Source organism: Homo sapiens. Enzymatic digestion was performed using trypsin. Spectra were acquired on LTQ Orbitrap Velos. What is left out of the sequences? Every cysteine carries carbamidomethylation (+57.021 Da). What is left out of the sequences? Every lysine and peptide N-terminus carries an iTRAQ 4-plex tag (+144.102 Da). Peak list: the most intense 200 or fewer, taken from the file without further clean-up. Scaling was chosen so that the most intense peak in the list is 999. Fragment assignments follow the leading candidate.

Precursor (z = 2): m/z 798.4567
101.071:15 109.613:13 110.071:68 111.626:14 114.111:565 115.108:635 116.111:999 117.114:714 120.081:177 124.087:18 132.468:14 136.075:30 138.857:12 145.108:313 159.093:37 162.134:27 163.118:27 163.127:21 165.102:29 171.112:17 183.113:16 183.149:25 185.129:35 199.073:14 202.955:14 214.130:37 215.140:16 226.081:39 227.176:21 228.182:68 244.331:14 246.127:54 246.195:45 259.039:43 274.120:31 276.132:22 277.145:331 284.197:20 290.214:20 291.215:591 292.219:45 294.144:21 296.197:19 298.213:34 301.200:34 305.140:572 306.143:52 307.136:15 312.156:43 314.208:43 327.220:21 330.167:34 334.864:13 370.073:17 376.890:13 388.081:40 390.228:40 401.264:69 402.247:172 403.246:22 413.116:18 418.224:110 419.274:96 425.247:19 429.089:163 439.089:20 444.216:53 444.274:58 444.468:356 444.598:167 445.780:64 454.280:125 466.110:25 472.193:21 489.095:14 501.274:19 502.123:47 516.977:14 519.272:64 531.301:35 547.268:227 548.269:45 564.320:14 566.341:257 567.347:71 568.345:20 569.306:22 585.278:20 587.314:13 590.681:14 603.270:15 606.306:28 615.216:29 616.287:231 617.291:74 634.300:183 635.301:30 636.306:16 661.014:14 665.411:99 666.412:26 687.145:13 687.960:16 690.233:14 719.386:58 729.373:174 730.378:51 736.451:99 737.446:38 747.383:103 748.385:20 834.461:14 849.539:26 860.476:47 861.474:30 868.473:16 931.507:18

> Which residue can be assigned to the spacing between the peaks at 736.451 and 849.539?
It works out to 113.088, which fits leucine or isoleucine (L/I) (residue mass 113.084).

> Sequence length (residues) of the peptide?
It has 11 residues.

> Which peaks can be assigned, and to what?
101.07 is Imm-Q, 114.11 is tag reporter, 115.11 is tag reporter, 116.11 is tag reporter, 117.11 is tag reporter, 120.08 is Imm-F, 145.11 is cleaved tag, 171.11 is internal-AV, 185.13 is internal-IA, 227.18 is internal-LI, 277.15 is a1, 284.20 is internal-IAV, 291.22 is y1, 292.22 is y1 iso1, 296.20 is internal-SLI-H2O, 298.21 is internal-LIA, 305.14 is b1, 306.14 is b1 iso1, 312.16 is internal-IES-H2O, 314.21 is internal-SLI, 330.17 is internal-IES, 390.23 is a2, 401.26 is y2-H2O, 402.25 is y2-NH3, 418.22 is b2, 419.27 is y2, 519.27 is a3, 547.27 is b3, 548.27 is b3 iso1, 566.34 is y3, 567.35 is y3 iso1, 568.35 is y3 iso2, 606.31 is a4, 616.29 is b4-H2O, 617.29 is b4-H2O iso1, 634.30 is b4, 635.30 is b4 iso1, 636.31 is b4 iso2, 665.41 is y4, 666.41 is y4 iso1, 719.39 is a5, 729.37 is b5-H2O, 730.38 is b5-H2O iso1, 736.45 is y5, 747.38 is b5, 748.39 is b5 iso1, 849.54 is y6, 860.48 is b6, 861.47 is b6 iso1, 931.51 is b7

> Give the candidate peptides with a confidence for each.
CIESLIAVFQK (0.99)

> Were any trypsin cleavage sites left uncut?
No, none.

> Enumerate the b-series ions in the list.
b1, b2, b3, b4, b5, b6 and b7.